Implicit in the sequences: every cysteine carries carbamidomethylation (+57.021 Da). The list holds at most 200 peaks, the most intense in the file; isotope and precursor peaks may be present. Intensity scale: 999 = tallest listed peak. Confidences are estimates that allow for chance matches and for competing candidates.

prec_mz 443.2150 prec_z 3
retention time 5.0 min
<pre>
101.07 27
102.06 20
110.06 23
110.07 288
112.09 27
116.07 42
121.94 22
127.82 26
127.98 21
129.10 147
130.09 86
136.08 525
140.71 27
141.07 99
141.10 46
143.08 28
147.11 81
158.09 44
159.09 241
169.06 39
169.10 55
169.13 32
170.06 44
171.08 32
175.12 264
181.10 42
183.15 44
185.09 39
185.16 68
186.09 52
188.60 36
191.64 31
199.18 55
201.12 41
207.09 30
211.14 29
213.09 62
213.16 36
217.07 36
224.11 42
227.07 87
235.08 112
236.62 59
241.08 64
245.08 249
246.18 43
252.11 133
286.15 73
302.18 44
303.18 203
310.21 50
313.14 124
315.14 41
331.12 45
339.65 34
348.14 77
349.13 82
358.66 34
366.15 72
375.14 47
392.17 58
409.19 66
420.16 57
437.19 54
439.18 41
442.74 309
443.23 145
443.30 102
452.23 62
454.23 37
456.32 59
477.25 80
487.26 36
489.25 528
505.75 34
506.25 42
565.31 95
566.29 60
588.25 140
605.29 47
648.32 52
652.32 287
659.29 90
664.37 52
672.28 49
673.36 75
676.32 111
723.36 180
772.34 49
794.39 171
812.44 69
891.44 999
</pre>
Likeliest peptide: ANNHPAAYWQR [0.99]
Chemical formula: C59H82N20O16 | Bond coverage: 8 of 10 | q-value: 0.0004 | Stretches of unproven order: A1-N2, N3-H4
Matched peaks: Q immonium = 101.07, H immonium = 110.07, R-17 immonium = 112.09, Y immonium = 136.08, internal PA-28 = 141.10, internal AA = 143.08, a2 = 158.09, W immonium = 159.09, b2-17 = 169.06, internal PA = 169.10, y1 = 175.12, b2 = 186.09, internal NH-28 = 224.11, y3-17^2 = 236.62, internal NH = 252.11, y2-17 = 286.15, y2 = 303.18, internal WQ = 315.14, internal NNH = 366.15, a4 = 409.19, b4-17 = 420.16, b4 = 437.19, y3 = 489.25, b6-17 = 588.25, b6 = 605.29, a7 = 648.32, y4 = 652.32, b7-17 = 659.29, b7 = 676.32, y5 = 723.36, y6 = 794.39, y7 = 891.44

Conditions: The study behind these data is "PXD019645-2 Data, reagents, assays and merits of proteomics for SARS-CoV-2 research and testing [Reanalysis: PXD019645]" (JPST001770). Protein cleavage by trypsin. The mass spectrometer used for acquisition was Orbitrap Fusion Lumos.